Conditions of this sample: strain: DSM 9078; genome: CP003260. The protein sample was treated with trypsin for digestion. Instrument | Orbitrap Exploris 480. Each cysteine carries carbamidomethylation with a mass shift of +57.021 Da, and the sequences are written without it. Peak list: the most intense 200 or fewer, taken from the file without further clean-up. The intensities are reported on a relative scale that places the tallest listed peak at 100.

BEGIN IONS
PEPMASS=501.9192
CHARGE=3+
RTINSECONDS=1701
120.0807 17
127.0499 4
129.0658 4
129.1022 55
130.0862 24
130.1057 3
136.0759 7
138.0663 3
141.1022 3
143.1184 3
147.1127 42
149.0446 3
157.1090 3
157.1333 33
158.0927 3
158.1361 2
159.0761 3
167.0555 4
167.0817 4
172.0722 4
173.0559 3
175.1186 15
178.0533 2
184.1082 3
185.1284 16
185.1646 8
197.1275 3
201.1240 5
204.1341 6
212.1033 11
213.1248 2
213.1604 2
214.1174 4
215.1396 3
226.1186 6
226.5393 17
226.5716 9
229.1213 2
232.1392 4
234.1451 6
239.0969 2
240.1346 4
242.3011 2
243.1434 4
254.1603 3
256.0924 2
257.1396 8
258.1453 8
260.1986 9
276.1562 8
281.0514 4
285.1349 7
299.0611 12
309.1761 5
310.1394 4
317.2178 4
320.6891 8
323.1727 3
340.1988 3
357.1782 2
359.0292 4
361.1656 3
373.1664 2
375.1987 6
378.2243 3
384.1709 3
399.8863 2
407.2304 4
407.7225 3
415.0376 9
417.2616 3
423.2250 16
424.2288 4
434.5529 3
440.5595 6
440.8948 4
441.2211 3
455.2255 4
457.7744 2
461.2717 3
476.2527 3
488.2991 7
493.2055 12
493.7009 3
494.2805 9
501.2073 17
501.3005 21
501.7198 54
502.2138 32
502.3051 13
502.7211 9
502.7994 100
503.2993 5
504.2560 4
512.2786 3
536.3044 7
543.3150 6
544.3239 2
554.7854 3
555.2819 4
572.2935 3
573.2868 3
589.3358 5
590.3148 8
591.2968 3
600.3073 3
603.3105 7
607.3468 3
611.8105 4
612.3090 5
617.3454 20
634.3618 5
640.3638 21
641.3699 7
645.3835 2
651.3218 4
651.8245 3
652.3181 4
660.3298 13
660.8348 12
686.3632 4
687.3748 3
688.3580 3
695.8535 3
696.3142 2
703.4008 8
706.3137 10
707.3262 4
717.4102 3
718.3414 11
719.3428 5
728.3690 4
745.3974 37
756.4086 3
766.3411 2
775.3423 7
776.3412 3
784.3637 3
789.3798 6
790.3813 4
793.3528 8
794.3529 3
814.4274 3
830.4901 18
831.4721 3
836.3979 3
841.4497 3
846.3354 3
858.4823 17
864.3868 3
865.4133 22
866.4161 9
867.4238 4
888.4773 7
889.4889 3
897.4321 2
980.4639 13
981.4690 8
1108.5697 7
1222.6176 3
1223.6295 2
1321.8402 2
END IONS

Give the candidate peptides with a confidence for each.
RPSYSDSAPPDLAK (99%)

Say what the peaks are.
y1-18 at 129.1022 | y1 at 147.1127 | y1-17 at 130.0862 | y6 at 640.3638 | b6 at 706.3137 | b7 at 793.3528 | y6^2 at 320.6891 | b7-18 at 775.3423 | y6 M+1 at 641.3699 | imm. Y at 136.0759 | y5 at 543.3150 | y2-17 at 201.1240 | b4 at 504.2560 | b5 at 591.2968 | b7 M+1 at 794.3529 | b5-18 at 573.2868 | b7-18 M+1 at 776.3412 | b8 at 864.3868 | b2 at 254.1603 | y1-18 M+1 at 130.1057
Further peaks fit a co-eluting peptide: IAPNKDGNSAIFEK [z=3] - b2 at 185.1284 | y2 at 276.1562 | y3 at 423.2250 | y5 at 607.3468 | y9 at 980.4639 | y10 at 1108.5697